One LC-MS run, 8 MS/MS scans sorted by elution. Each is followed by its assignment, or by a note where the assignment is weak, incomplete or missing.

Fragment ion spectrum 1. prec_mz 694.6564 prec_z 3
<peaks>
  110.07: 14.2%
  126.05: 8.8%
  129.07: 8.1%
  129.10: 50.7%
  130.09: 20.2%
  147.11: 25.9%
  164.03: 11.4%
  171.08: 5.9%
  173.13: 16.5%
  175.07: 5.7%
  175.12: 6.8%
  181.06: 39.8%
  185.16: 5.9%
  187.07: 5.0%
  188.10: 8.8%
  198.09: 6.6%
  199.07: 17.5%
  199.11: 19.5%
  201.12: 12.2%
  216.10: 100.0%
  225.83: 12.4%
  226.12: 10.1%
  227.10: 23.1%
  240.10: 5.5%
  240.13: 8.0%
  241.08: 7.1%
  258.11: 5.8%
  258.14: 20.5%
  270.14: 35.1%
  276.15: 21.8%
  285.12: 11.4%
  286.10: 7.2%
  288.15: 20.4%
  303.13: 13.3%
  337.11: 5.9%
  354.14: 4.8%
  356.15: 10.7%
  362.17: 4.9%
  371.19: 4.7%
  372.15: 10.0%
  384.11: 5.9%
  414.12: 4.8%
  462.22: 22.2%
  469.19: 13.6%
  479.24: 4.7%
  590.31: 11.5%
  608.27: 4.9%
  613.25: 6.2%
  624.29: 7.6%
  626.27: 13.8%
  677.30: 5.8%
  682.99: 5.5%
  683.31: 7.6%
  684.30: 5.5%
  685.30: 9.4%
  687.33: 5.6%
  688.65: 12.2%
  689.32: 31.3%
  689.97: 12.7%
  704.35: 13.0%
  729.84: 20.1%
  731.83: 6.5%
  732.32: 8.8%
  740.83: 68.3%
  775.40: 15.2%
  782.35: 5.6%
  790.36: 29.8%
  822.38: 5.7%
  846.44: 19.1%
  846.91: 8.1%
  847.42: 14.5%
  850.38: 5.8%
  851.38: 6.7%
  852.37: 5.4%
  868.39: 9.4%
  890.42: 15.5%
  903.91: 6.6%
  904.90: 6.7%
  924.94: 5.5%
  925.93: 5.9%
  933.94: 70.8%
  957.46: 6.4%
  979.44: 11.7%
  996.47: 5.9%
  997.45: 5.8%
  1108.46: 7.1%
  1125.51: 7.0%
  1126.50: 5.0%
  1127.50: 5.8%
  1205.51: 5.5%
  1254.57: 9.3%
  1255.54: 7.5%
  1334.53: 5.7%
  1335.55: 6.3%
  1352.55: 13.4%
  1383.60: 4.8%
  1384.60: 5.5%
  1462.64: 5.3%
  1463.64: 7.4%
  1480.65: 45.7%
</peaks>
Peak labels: 147.11 -> y1 +K | 276.15 -> y2 +E | 462.22 -> y4 +GE | 590.31 -> y5 +K | 704.35 -> y6 +N | 775.40 -> y7 +A | 846.44 -> y8 +A | 1125.51 -> y10 +E(na)Q | 1254.57 -> y11 +E | 1383.60 -> y12 +E | 1480.65 -> y13 +P | 740.83 -> y13^2 | 790.36 -> y14^2 +V | 846.91 -> y15^2 +I | 890.42 -> y16^2 +S | 933.94 -> y17^2 +S | 216.10 -> b2 +SQ | 303.13 -> b3 +S | 903.91 -> b17^2 | 129.10 -> y1-18 | 130.09 -> y1-17 | 258.14 -> y2-18 | 687.33 -> y6-17 | 479.24 -> y9-17^2 | 1462.64 -> y13-18 | 731.83 -> y13-18^2 | 732.32 -> y13-17^2 | 924.94 -> y17-18^2 | 198.09 -> b2-18 | 199.07 -> b2-17 | 285.12 -> b3-18 | 286.10 -> b3-17 | 372.15 -> b4-18 | 188.10 -> a2 | 688.65 -> prec-18^3 | 173.13 -> internal SI-28 | 175.07 -> internal SS | 187.07 -> internal GE | 199.11 -> internal PE-28 | 201.12 -> internal SI | 227.10 -> internal PE | 270.14 -> internal SSI-18 | 288.15 -> internal SSI | 1384.60 -> y12+i | 1463.64 -> y13-18+i
First choice: SQSSIVPEEEQAANKGEEK and a sodium ion in place of a proton (+21.982 Da), position not fixed by the fragments - 0.90

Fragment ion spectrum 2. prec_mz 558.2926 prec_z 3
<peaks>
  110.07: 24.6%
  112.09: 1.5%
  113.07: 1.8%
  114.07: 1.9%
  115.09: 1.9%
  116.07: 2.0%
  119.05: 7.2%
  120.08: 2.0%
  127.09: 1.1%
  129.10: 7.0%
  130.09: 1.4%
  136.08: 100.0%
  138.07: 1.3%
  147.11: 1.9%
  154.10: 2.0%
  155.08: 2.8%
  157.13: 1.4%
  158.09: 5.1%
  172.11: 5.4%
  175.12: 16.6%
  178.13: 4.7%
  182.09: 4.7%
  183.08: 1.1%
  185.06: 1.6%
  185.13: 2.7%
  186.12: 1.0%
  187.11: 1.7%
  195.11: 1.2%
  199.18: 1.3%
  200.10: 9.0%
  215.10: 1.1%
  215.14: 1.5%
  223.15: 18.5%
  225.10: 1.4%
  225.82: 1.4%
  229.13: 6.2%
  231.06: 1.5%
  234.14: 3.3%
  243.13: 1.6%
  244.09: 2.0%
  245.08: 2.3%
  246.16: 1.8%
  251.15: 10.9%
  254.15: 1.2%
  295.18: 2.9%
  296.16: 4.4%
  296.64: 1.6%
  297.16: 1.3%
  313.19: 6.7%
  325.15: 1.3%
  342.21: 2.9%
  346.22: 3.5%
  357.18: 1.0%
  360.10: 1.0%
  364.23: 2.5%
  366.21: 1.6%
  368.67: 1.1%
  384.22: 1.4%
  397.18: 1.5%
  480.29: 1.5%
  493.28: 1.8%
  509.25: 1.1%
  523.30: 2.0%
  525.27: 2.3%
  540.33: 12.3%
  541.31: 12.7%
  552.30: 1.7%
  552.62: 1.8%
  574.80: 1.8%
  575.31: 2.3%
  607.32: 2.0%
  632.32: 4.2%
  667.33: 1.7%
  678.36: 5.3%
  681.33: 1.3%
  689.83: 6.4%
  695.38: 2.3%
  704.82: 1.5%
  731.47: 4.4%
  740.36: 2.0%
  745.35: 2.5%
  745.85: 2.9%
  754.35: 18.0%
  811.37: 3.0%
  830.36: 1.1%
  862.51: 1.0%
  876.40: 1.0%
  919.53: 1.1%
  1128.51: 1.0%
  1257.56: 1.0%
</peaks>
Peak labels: 147.11 -> y1 +K | 234.14 -> y2 +S | 731.47 -> y7 | 862.51 -> y8 +M | 919.53 -> y9 +G | 225.10 -> b2 +HS | 509.25 -> b6 | 667.33 -> b8 +TG | 754.35 -> b9 +S | 811.37 -> b10 +G | 129.10 -> y1-18 | 130.09 -> y1-17 | 296.64 -> b7-18^2 | 325.15 -> b8-18^2 | 368.67 -> b9-18^2 | 397.18 -> b10-18^2 | 552.30 -> prec-18^3 | 552.62 -> prec-17^3 | 110.07 -> Imm-H
First choice: HSLGGGTGSGMGTLLISK - 0.45; HSLGGGTGSGMGTLLLSK - 0.45

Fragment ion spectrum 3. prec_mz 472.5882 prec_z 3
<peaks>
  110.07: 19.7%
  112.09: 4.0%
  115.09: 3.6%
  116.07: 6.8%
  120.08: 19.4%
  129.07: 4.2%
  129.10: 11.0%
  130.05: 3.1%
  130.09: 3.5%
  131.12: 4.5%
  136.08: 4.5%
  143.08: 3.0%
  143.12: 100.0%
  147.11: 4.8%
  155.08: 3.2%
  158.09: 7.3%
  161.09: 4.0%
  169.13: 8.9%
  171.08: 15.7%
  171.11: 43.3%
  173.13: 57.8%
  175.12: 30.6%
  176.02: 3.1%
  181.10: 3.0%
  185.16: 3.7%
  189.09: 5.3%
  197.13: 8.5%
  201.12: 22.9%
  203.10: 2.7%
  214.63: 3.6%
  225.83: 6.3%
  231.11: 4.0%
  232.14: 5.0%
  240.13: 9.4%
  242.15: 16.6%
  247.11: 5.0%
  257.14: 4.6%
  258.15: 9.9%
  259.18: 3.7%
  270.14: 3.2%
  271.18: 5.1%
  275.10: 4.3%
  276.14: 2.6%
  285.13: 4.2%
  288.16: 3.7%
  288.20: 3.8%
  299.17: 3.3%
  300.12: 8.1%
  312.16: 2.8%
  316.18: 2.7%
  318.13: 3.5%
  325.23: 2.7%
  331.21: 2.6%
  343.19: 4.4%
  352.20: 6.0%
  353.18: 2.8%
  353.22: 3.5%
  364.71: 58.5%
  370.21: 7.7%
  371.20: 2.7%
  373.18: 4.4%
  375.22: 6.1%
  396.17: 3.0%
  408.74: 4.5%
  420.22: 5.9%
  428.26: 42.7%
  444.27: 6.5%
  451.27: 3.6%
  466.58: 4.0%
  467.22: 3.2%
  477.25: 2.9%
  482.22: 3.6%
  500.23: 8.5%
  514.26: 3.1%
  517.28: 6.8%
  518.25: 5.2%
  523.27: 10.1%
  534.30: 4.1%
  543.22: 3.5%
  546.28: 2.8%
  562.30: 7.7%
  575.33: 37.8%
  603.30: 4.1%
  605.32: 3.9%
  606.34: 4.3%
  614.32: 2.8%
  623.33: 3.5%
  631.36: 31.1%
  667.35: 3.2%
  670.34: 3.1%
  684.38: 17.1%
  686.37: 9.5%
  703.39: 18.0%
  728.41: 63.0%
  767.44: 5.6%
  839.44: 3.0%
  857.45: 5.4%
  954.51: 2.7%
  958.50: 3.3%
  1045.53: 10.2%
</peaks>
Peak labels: 175.12 -> y1 +R | 451.27 -> y3 +YL | 534.30 -> y4 +T(-h2o) | 631.36 -> y5 +P | 728.41 -> y6 +P | 364.71 -> y6^2 | 857.45 -> y7 +E | 958.50 -> y8 +T | 1045.53 -> y9 +S | 523.27 -> y9^2 | 623.33 -> y11^2 +SI | 171.11 -> b2 +AV | 258.15 -> b3 +S | 158.09 -> y1-17 | 271.18 -> y2-17 | 517.28 -> y4-17 | 614.32 -> y5-17 | 839.44 -> y7-18 | 420.22 -> y7-18^2 | 514.26 -> y9-18^2 | 240.13 -> b3-18 | 353.22 -> b4-18 | 670.34 -> b7-18 | 143.12 -> a2 | 466.58 -> prec-18^3 | 161.09 -> internal ST-28 | 171.08 -> internal ST-18 | 173.13 -> internal SI-28 | 181.10 -> internal PT(-h2o) | 189.09 -> internal ST | 201.12 -> internal SI | 247.11 -> internal T(-h2o)Y | 270.14 -> internal SIS-18 | 288.16 -> internal SIS | 300.12 -> internal STE-18 | 318.13 -> internal STE | 112.09 -> Imm-R-17 | 136.08 -> Imm-Y
First choice: AVSISTEPPT(-h2o)YLR - 0.90

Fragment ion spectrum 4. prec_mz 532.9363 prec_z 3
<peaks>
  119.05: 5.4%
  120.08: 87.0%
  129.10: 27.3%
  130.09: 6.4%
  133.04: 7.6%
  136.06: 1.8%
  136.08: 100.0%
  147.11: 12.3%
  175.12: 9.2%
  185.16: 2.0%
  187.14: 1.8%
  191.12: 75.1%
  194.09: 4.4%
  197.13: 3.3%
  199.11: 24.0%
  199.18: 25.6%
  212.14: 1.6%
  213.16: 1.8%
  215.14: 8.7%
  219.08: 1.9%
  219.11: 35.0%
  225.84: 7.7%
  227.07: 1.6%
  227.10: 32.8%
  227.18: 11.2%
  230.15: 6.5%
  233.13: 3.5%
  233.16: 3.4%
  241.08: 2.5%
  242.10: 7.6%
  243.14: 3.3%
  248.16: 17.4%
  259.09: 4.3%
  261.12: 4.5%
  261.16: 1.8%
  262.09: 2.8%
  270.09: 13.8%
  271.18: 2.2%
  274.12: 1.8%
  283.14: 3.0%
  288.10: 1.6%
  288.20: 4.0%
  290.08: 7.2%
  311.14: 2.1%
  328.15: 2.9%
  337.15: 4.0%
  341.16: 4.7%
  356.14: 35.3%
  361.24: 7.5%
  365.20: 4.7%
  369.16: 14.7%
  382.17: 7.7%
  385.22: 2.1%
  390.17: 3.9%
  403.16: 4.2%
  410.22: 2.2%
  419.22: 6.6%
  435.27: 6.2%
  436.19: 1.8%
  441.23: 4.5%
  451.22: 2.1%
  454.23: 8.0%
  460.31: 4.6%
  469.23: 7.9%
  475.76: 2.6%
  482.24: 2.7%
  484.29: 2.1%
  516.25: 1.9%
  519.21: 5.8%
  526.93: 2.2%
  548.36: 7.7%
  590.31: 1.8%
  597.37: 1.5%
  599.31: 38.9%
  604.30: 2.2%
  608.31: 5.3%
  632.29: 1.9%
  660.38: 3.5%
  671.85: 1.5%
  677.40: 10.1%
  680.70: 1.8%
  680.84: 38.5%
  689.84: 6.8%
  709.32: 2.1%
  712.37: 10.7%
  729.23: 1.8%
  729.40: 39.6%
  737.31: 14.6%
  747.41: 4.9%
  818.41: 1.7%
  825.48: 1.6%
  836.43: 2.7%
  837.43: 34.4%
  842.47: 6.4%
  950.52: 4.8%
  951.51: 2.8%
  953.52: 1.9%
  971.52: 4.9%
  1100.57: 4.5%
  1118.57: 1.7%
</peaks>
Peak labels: 147.11 -> y1 +K | 248.16 -> y2 +T | 361.24 -> y3 +L | 460.31 -> y4 +V | 660.38 -> y6 +S(-h2o)M | 747.41 -> y7 +S | 1118.57 -> y10 +EEI | 608.31 -> y11^2 +P | 689.84 -> y12^2 +Y | 219.11 -> b2 +AF | 382.17 -> b3 +Y | 737.31 -> b6 +PEE | 129.10 -> y1-18 | 130.09 -> y1-17 | 230.15 -> y2-18 | 729.40 -> y7-18 | 365.20 -> y7-18^2 | 842.47 -> y8-18 | 971.52 -> y9-18 | 1100.57 -> y10-18 | 599.31 -> y11-18^2 | 680.84 -> y12-18^2 | 191.12 -> a2 | 709.32 -> a6 | 526.93 -> prec-18^3 | 185.16 -> internal VL-28 | 187.14 -> internal LT-28 | 197.13 -> internal LT-18 | 199.11 -> internal PE-28 | 213.16 -> internal VL | 215.14 -> internal LT | 227.10 -> internal PE | 233.13 -> internal YP-28 | 241.08 -> internal EE-18 | 243.14 -> internal EI | 259.09 -> internal EE | 261.12 -> internal YP | 270.09 -> internal SS(-h2o)M-18 | 283.14 -> internal FY-28 | 288.10 -> internal SS(-h2o)M | 311.14 -> internal FY | 356.14 -> internal PEE | 390.17 -> internal YPE | 469.23 -> internal PEEI | 519.21 -> internal YPEE | 120.08 -> Imm-F | 136.08 -> Imm-Y
First choice: AFYPEEISS(-h2o)MVLTK - 0.55; AFYPEEIS(-h2o)SMVLTK - 0.30

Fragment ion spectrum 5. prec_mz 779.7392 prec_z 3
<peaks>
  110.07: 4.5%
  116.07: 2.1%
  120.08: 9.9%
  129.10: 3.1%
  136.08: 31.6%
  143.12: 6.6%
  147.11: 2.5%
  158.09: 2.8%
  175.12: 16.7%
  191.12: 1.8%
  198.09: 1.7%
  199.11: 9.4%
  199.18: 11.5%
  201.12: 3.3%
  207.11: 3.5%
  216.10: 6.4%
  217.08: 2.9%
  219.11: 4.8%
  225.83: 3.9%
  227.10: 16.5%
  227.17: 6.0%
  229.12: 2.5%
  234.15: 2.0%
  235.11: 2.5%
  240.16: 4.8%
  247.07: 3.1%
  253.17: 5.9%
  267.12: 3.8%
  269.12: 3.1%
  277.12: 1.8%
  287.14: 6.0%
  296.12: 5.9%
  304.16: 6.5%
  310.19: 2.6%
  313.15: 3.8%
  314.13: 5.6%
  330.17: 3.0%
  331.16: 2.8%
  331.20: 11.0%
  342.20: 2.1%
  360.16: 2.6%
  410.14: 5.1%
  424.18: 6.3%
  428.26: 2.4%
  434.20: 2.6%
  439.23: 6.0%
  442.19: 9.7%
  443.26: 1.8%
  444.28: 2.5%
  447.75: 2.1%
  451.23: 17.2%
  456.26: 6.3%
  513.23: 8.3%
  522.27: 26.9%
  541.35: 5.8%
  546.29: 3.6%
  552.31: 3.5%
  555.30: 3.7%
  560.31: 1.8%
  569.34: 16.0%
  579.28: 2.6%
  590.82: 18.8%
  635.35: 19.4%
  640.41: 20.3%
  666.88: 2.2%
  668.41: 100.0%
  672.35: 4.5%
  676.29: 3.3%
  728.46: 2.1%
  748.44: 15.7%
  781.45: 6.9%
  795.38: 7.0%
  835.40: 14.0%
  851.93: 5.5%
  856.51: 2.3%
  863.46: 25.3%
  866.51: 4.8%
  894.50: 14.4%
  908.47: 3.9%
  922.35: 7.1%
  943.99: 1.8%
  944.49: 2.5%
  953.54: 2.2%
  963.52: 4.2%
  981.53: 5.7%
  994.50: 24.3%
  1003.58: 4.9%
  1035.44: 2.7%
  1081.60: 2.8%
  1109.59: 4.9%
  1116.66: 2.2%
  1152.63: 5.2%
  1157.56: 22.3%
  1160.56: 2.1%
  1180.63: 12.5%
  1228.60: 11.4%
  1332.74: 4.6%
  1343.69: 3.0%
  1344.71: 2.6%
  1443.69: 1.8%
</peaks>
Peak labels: 175.12 -> y1 +R | 304.16 -> y2 +E | 451.23 -> y3 +F | 522.27 -> y4 +A | 635.35 -> y5 +L | 748.44 -> y6 +L | 863.46 -> y7 +D | 994.50 -> y8 +M | 1157.56 -> y9 +Y | 579.28 -> y9^2 | 1228.60 -> y10 +A | 1443.69 -> y12 +SQ | 835.40 -> y14^2 +PE | 456.26 -> b3 +(cam)-IRE | 569.34 -> b4 +L | 668.41 -> b5 +V | 894.50 -> b7 +PE | 447.75 -> b7^2 | 981.53 -> b8 +S | 1109.59 -> b9 +Q | 555.30 -> b9^2 | 1180.63 -> b10 +A | 590.82 -> b10^2 | 1343.69 -> b11 +Y | 672.35 -> b11^2 | 795.38 -> b13^2 +MD | 851.93 -> b14^2 +L | 908.47 -> b15^2 +L | 943.99 -> b16^2 +A | 158.09 -> y1-17 | 287.14 -> y2-17 | 434.20 -> y3-17 | 310.19 -> b2-17 | 439.23 -> b3-17 | 552.31 -> b4-17 | 963.52 -> b8-18 | 546.29 -> b9-18^2 | 143.12 -> a1 | 428.26 -> a3 | 541.35 -> a4 | 640.41 -> a5 | 866.51 -> a7 | 953.54 -> a8 | 1081.60 -> a9 | 1152.63 -> a10 | 191.12 -> internal AF-28 | 198.09 -> internal SQ-18 | 199.11 -> internal PE-28 | 199.18 -> internal LL-28 | 201.12 -> internal DL-28 | 207.11 -> internal AY-28 | 216.10 -> internal SQ | 217.08 -> internal ES | 219.11 -> internal AF | 227.10 -> internal PE | 227.17 -> internal LL | 229.12 -> internal DL | 235.11 -> internal AY | 247.07 -> internal MD | 296.12 -> internal PES-18 | 314.13 -> internal PES | 342.20 -> internal ELV | 360.16 -> internal MDL | 410.14 -> internal YMD | 442.19 -> internal PESQ | 513.23 -> internal PESQA | 676.29 -> internal PESQAY | 120.08 -> Imm-F | 136.08 -> Imm-Y | 944.49 -> b16^2+i
First choice: (cam)-IRELVPESQAYMDLLAFER - 0.35; IRE(cam)LVPESQAYMDLLAFER - 0.05

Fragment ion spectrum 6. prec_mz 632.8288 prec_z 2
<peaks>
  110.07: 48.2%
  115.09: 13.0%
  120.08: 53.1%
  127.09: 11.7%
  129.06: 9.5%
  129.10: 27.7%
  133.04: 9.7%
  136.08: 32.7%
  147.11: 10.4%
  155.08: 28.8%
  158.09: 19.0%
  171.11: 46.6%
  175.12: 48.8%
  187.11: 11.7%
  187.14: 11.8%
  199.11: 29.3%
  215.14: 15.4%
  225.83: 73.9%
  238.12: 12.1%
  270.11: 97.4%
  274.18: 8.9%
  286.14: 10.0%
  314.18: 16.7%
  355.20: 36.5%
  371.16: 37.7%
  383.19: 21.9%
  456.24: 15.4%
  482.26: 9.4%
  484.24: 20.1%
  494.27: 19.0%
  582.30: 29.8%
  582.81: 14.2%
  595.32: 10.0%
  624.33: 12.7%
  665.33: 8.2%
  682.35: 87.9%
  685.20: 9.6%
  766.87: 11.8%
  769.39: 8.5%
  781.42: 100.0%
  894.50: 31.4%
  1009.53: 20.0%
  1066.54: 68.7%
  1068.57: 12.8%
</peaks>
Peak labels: 175.12 -> y1 +R | 274.18 -> y2 +V | 494.27 -> y4 +YG | 595.32 -> y5 +T | 682.35 -> y6 +S | 781.42 -> y7 +V | 894.50 -> y8 +I | 1009.53 -> y9 +D | 1066.54 -> y10 +G | 582.30 -> y11^2 +P | 199.11 -> b2 +TP | 371.16 -> b4 +GD | 484.24 -> b5 +I | 158.09 -> y1-17 | 314.18 -> y3-17 | 665.33 -> y6-17 | 238.12 -> b3-18 | 171.11 -> a2 | 456.24 -> a5 | 127.09 -> internal PG-28 | 155.08 -> internal PG | 187.11 -> internal VS | 270.11 -> internal PGD | 286.14 -> internal GDI | 383.19 -> internal PGDI | 136.08 -> Imm-Y
First choice: TPGDIVSTYGVR - 0.99

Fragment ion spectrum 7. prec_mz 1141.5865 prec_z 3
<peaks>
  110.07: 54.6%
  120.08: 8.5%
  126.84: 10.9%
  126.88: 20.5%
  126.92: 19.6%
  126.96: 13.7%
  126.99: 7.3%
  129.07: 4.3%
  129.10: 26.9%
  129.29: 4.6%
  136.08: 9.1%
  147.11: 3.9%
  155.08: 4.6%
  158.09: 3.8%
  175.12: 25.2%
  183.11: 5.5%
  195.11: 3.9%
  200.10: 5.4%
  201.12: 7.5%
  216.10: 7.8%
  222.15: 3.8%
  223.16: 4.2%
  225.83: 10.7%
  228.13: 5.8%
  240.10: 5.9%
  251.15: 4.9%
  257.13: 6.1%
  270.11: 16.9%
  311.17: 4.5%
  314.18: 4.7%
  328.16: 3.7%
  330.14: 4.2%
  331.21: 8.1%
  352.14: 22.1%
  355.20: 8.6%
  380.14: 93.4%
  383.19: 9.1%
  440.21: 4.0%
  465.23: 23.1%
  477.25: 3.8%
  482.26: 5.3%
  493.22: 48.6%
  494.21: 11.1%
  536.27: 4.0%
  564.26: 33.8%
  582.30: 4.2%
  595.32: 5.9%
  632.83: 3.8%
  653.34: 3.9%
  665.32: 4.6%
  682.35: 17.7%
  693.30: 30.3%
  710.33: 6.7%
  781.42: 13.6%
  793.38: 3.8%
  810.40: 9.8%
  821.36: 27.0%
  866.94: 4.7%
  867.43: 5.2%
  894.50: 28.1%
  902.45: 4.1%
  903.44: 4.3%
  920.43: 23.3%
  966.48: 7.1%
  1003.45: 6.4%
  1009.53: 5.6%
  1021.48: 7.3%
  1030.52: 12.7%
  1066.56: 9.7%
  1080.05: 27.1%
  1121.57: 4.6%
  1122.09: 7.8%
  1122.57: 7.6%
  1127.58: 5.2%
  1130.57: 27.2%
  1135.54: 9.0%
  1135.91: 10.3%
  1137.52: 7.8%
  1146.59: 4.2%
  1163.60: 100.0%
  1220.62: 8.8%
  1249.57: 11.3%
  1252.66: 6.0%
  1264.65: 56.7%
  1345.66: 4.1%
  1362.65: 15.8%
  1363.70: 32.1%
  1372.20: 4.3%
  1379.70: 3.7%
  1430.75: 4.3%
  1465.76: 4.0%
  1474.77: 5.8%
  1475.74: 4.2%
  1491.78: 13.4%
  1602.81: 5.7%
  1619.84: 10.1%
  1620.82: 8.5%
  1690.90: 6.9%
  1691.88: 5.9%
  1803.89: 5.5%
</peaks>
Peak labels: 175.12 -> y1 +R | 331.21 -> y3 +GV | 595.32 -> y5 +TY | 682.35 -> y6 +S | 781.42 -> y7 +V | 894.50 -> y8 +I | 1009.53 -> y9 +D | 1066.56 -> y10 +G | 1163.60 -> y11 +P | 582.30 -> y11^2 | 1264.65 -> y12 +T | 632.83 -> y12^2 | 1363.70 -> y13 +V | 1491.78 -> y14 +Q | 1619.84 -> y15 +Q | 1690.90 -> y16 +A | 1465.76 -> y27^2 | 380.14 -> b3 +(pyro)-EMH | 493.22 -> b4 +L | 564.26 -> b5 +A | 693.30 -> b6 +E | 821.36 -> b7 +Q | 920.43 -> b8 +V | 1021.48 -> b9 +T | 1249.57 -> b11 +NN | 1362.65 -> b12 +L | 810.40 -> b14^2 +KE | 866.94 -> b15^2 +L | 1803.89 -> b16 +A | 902.45 -> b16^2 | 966.48 -> b17^2 +Q | 1030.52 -> b18^2 +Q | 1080.05 -> b19^2 +V | 1130.57 -> b20^2 +T | 158.09 -> y1-17 | 314.18 -> y3-17 | 477.25 -> y4-17 | 665.32 -> y6-17 | 1146.59 -> y11-17 | 1474.77 -> y14-17 | 1602.81 -> y15-17 | 1003.45 -> b9-18 | 1121.57 -> b20-18^2 | 352.14 -> a3 | 465.23 -> a4 | 536.27 -> a5 | 1135.91 -> prec-17^3 | 155.08 -> internal PG | 183.11 -> internal VT-18 | 200.10 -> internal AQ | 201.12 -> internal VT | 216.10 -> internal TN | 223.16 -> internal HL-28 | 228.13 -> internal QV | 251.15 -> internal HL | 257.13 -> internal QQ | 270.11 -> internal PGD | 328.16 -> internal AQQ | 330.14 -> internal TNN | 355.20 -> internal VTPG | 383.19 -> internal PGDI | 482.26 -> internal PGDIV | 110.07 -> Imm-H | 136.08 -> Imm-Y
First choice: (pyro)-EMHLAEQVTNNLKELAQQVTPGDIVSTYGVR - 0.70

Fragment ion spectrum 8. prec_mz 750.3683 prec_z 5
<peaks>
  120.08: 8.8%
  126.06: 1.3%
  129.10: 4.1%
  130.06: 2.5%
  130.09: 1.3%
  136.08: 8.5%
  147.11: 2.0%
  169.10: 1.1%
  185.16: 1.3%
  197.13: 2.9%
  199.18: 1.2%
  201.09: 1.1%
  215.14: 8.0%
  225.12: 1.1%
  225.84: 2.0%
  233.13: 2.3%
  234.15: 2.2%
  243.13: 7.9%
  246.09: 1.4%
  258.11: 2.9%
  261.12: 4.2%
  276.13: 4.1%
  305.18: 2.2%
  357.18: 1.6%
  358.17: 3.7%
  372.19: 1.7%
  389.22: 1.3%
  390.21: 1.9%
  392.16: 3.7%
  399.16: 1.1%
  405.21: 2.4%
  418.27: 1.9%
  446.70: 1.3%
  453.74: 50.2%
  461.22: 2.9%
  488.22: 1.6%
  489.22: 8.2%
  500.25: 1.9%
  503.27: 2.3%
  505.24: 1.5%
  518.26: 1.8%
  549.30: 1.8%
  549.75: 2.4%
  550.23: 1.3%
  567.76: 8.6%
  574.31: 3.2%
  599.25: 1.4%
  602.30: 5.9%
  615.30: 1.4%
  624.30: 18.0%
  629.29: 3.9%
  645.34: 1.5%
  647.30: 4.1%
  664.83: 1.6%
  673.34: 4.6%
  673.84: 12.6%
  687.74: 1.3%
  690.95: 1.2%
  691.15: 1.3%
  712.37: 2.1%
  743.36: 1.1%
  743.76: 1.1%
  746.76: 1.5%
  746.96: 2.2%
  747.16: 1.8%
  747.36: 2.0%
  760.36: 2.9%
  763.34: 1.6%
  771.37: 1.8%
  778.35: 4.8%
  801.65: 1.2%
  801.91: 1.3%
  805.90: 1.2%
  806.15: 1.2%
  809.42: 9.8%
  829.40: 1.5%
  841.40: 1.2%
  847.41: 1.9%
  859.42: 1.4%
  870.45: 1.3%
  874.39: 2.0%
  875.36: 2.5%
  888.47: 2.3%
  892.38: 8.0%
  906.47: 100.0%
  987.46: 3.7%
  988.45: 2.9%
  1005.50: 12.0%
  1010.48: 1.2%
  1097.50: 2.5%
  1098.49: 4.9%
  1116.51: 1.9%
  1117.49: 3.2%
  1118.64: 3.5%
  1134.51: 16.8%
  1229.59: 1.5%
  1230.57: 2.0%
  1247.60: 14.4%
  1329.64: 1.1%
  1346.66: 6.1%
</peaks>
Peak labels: 147.11 -> y1 +K | 234.15 -> y2 +S | 305.18 -> y3 +A | 418.27 -> y4 +I | 549.30 -> y5 +M | 712.37 -> y6 +Y | 809.42 -> y7 +P | 405.21 -> y7^2 | 906.47 -> y8 +P | 453.74 -> y8^2 | 503.27 -> y9^2 +V | 1118.64 -> y10 +L | 1005.50 -> y17^2 | 129.10 -> y1-18 | 130.09 -> y1-17 | 888.47 -> y8-18 | 859.42 -> b15-18^2 | 197.13 -> internal VP | 215.14 -> internal IT | 225.12 -> internal EL-18 | 233.13 -> internal PY-28 | 243.13 -> internal EL | 246.09 -> internal MN | 258.11 -> internal QE | 261.12 -> internal PY | 276.13 -> internal FQ | 357.18 -> internal NIE | 358.17 -> internal PPY | 389.22 -> internal LFQ | 392.16 -> internal PYM | 488.22 -> internal EMNI | 489.22 -> internal PPYM | 505.24 -> internal PYMI | 518.26 -> internal ELFQ | 602.30 -> internal PPYMI | 673.34 -> internal PPYMIA | 120.08 -> Imm-F | 136.08 -> Imm-Y
First choice: SPLAGDFITM(ox)QC(cam)RELFQEMNIELVPPYMIASK via the M+3 peak - 0.65; SPLAGDFITMQC(cam)RELFQEM(ox)NIELVPPYMIASK via the M+3 peak - 0.15

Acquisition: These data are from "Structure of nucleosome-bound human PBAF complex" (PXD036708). Sample from Homo sapiens. Recorded for this sample: strain: Expi293F; material: purified recombinant PBAF complex bound to acetylated nucleosome; treatment: DSS cross-linking with ADP-BeF3. Protein digestion was performed with trypsin. Note that the data were acquired on Q Exactive with HCD fragmentation.